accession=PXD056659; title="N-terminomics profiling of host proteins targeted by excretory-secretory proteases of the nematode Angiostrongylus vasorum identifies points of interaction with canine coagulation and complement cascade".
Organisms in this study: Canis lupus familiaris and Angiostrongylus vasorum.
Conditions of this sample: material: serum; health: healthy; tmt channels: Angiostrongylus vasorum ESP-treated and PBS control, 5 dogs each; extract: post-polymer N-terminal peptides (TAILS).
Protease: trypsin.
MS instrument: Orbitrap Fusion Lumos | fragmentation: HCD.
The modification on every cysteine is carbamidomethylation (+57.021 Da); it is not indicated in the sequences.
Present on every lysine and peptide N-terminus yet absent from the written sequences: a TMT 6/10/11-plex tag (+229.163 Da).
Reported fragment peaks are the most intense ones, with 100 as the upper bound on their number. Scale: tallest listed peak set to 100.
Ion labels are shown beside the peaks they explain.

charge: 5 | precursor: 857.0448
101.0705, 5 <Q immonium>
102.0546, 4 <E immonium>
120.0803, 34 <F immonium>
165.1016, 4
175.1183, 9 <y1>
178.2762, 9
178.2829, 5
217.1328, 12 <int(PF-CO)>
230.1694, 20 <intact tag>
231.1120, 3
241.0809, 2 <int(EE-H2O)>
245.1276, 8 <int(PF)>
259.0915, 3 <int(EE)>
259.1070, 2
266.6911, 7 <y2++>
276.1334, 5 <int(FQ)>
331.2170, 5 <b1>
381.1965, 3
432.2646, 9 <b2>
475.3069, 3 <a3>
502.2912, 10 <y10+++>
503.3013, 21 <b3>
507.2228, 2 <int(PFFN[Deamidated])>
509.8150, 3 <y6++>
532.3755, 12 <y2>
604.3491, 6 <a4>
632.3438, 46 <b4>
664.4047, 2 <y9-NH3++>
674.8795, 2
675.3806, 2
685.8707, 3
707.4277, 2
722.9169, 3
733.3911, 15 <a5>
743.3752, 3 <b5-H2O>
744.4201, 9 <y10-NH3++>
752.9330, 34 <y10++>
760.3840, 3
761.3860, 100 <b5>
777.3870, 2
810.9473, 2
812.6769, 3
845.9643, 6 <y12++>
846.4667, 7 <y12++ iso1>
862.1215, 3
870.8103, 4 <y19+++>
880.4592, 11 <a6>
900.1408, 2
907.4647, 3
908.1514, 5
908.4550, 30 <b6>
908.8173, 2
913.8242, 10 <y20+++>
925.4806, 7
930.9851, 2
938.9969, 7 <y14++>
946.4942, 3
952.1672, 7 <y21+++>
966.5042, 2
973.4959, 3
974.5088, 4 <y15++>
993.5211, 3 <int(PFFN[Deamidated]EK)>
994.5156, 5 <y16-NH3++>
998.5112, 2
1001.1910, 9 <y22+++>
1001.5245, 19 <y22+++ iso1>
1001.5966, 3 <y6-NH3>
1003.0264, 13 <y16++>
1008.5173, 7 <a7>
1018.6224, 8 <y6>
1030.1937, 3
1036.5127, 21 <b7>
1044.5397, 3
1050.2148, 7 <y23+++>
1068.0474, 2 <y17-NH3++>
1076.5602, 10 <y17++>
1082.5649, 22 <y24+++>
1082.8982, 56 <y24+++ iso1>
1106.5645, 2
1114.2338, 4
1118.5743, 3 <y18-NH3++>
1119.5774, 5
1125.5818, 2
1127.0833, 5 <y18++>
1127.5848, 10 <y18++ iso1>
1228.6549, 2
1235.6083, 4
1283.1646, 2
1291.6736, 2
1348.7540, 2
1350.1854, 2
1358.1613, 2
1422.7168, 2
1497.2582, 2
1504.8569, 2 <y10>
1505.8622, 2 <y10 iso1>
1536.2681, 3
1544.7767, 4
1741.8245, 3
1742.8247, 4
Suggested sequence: TTAEEFQPFFN[Deamidated]EKTFGAGEADCGLRPLFEKR
Match confidence: moderate
Other possibilities: TTAEEFQPFFNEKTFGAGEADCGLRPLFEKR as its M+1 isotope, very weak
Deamidation and a 13C precursor both add about 1 Da.
Measured neutral mass: 4280.188 Da